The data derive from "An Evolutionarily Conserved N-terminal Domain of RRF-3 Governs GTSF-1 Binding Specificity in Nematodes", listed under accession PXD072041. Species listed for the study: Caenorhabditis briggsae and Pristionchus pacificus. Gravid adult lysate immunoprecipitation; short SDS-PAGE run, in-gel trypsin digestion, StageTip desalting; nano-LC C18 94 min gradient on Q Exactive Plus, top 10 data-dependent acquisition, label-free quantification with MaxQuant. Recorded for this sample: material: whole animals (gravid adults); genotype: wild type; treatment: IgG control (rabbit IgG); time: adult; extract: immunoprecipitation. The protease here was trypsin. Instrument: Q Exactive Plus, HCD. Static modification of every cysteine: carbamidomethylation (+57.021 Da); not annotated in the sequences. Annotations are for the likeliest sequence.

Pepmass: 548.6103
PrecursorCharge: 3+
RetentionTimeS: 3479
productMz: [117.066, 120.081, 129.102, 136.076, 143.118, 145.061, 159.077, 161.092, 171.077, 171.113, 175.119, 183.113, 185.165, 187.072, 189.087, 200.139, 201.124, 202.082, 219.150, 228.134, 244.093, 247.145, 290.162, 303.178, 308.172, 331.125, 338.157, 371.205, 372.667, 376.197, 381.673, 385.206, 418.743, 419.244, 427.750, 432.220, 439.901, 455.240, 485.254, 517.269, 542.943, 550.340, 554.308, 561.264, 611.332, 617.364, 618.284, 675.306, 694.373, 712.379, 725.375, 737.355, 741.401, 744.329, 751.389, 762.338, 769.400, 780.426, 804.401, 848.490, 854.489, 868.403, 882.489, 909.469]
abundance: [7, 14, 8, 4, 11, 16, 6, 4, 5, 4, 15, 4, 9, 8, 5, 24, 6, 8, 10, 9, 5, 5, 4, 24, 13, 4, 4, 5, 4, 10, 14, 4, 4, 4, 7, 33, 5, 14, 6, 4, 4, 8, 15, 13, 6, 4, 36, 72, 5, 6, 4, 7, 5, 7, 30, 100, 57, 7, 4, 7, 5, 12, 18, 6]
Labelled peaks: 762.338 y8 | 675.306 y7 | 769.400 b8 | 618.284 y6 | 432.220 y4 | 751.389 b8-H2O | 303.178 y3 | 882.489 b9 | 145.061 internal-SG | 175.119 y1 | 554.308 b5 | 381.673 y8++ | 455.240 b4 | 120.081 immonium F | 308.172 b3 | 561.264 y5 | 143.118 a2 | 219.150 internal-FV-CO | 376.197 b8-H2O++ | 187.072 internal-GE | 202.082 internal-SGG | 737.355 y15++ | 117.066 internal-SG-CO | 744.329 y8-H2O | 159.077 internal-GT | 611.332 b6 | 201.124 internal-IS | 712.379 b7 | 854.489 a9 | 694.373 b7-H2O | 247.145 internal-FV | 244.093 internal-GGE | 741.401 a8 | 171.113 b2 | 372.667 y8-H2O++ | 290.162 b3-H2O | 385.206 b8++ | 331.125 internal-SGGE | 338.157 y7++ | 183.113 internal-IS-H2O
Sequence: GIHFVGTGISGGEEGAR [confident, 99%]
Chemical formula: C70H110N22O24
Calculated mass: 1642.8063 Da
Mass error: +1.7 ppm
Bond coverage: 14 of 16
Neutral mass: 1642.809 Da
Residues whose order the peaks leave open: G1-I2, G15-A16